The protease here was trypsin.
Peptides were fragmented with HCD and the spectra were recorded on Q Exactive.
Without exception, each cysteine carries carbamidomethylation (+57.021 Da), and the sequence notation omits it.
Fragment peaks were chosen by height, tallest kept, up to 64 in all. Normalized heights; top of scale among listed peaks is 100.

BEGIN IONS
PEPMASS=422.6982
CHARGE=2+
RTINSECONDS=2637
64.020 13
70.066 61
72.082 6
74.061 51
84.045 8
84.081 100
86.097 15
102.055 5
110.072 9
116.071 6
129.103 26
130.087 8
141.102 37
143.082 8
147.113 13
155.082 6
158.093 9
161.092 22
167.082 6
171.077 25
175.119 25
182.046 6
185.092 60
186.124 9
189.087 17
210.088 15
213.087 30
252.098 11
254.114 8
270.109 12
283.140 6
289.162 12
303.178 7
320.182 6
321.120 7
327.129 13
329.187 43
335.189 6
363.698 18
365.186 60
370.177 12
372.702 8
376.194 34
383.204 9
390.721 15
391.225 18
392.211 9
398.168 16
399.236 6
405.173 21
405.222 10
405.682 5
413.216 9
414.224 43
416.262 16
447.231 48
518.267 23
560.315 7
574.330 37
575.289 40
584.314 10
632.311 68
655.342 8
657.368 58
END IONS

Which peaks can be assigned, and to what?
70.066 imm P, 158.093 y1-NH3, 175.119 y1, 185.092 a2, 213.087 b2, 252.098 b3-H2O, 270.109 b3, 283.140 PGGA internal, 289.162 y3, 327.129 b4, 365.186 y9++, 376.194 y4, 398.168 b5, 447.231 y5, 518.267 y6, 575.289 y7, 632.311 y8

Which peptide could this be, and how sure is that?
  DPGGAASGGR | 99%

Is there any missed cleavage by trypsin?
Missed cleavages: none.